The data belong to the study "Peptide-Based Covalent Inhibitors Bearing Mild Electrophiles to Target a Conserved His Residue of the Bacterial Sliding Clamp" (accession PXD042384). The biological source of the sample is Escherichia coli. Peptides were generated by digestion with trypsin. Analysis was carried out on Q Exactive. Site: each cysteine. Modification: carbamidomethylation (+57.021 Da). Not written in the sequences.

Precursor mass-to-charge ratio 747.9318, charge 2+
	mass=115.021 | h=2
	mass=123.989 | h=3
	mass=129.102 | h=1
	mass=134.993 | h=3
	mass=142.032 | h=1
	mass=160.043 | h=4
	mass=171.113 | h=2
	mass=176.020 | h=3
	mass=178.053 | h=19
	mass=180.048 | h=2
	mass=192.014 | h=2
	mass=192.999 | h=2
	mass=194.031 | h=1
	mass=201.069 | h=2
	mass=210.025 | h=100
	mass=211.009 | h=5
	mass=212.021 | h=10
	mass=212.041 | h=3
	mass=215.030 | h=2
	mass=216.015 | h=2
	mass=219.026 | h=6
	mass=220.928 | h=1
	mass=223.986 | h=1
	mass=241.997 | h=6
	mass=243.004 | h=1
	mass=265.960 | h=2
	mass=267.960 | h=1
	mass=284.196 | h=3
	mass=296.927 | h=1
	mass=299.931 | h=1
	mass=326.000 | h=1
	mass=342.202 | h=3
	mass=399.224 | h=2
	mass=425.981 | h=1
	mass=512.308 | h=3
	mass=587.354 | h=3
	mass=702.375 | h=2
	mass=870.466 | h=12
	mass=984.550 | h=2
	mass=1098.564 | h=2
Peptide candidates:
1. VALLDIPAN[Deamidated]GEIIR: 80%
Fragment annotation: 171.113 is b2; 284.196 is b3; 512.308 is b5; 587.354 is y5; 702.375 is y6; 870.466 is y8; 1098.564 is y10